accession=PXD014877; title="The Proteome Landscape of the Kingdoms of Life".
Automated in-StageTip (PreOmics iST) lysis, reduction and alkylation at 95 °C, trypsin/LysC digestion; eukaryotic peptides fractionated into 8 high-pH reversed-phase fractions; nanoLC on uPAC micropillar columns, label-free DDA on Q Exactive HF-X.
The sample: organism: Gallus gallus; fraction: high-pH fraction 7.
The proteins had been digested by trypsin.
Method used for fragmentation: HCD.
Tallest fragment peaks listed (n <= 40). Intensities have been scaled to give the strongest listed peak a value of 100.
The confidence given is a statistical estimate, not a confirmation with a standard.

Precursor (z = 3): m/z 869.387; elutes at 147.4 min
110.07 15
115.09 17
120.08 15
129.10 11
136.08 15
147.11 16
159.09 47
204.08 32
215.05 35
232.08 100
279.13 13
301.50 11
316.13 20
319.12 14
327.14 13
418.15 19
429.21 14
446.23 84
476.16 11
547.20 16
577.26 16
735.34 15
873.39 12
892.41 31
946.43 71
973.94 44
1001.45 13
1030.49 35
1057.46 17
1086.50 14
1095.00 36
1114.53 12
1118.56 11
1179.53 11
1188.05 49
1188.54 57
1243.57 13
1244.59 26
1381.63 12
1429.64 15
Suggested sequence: AC[+57.0215]WELYC[+57.0215]LEHGIQPNGTMPSDK
Probability correct: 99%
Modified residues: carbamidomethylation on C2 and carbamidomethylation on C7 | Theoretical neutral mass: 2605.1400 Da | Share of listed intensity explained: 76% | Bonds covered: 12 of 21 | From protein: Tubulin alpha chain (TUB5A, A0A8V1ACK7) | Residues: 68-89 | Measured neutral mass: 2605.139 Da | Cleavage: one end was not made by the enzyme
What each peak is: y1 = 147.11, y4 = 446.23, y5 = 577.26, y7 = 735.34, y9 = 946.43, y12 = 1244.59, y13 = 1381.63, y16(2+) = 892.41, y17(2+) = 973.94, y18(2+) = 1030.49, y19(2+) = 1095.00, y20(2+) = 1188.05, b2 = 232.08, b3 = 418.15, b4 = 547.20, y1-H2O = 129.10, y10-NH3 = 1057.46, y19-NH3(2+) = 1086.50, y20-NH3(2+) = 1179.53, a2 = 204.08, int. WE = 316.13, int. WEL = 429.21, int. C[+57.0215]WE = 476.16, immonium H = 110.07, immonium Y = 136.08, immonium W = 159.09